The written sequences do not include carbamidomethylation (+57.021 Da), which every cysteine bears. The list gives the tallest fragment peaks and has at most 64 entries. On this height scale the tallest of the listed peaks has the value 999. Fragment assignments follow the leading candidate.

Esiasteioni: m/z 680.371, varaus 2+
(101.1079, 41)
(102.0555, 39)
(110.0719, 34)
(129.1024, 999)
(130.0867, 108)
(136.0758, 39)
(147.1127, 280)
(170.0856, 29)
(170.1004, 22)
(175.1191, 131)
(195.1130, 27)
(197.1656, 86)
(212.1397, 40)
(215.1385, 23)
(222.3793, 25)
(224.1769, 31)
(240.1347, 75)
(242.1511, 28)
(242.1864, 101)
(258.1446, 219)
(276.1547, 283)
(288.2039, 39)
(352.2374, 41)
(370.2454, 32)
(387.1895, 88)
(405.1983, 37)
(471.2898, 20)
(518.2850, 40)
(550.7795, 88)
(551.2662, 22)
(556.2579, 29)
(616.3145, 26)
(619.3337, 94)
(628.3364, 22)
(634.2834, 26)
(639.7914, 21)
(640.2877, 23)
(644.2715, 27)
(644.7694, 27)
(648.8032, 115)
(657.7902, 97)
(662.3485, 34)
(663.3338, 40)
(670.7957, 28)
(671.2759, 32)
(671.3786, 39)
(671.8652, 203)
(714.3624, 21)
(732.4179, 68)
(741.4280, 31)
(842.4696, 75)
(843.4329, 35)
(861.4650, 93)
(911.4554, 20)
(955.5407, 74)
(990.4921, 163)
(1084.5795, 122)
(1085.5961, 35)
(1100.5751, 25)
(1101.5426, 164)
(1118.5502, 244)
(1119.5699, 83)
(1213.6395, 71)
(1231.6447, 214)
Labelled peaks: 101.11 -> a1, 102.06 -> imm(E), 129.10 -> y1-H2O, 130.09 -> y1-NH3, 147.11 -> y1, 215.14 -> LT internal, 224.18 -> b2-H2O, 242.15 -> LQ internal, 242.19 -> b2, 258.14 -> y2-H2O, 276.15 -> y2, 352.24 -> b3-H2O, 370.25 -> b3, 387.19 -> y3-H2O, 405.20 -> y3, 518.29 -> y4, 550.78 -> y9-H2O^2, 551.27 -> y9-NH3^2, 616.31 -> y10^2, 619.33 -> y5, 628.34 -> b5, 671.38 -> precursor-H2O^2, 671.87 -> precursor-NH3^2, 732.42 -> y6, 741.43 -> b6, 842.47 -> b7, 843.43 -> y7-H2O, 861.47 -> y7, 955.54 -> b8, 990.49 -> y8, 1084.58 -> b9, 1101.54 -> y9-NH3, 1118.55 -> y9, 1213.64 -> b10, 1231.64 -> y10
Proposed sequence: KLQEELTLEEK
Confidence: confident
Lower-ranked matches: nothing close
Modifications: none
Explained intensity: 77%
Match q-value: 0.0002
Protein: Endoplasmic reticulum transmembrane protein (PSYICH_LOCUS13685, A0A9P0D318)
Species: Psylliodes chrysocephalus
Neutral mass: 1358.727 Da
Stretches of unproven order: none

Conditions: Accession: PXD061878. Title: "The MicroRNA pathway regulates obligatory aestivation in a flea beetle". The sample originates from Psylliodes chrysocephalus. Recorded for this sample: material: whole body, adult females (pool of 4). Peptides were produced with trypsin as the protease. Instrument: Q Exactive; fragmentation: HCD.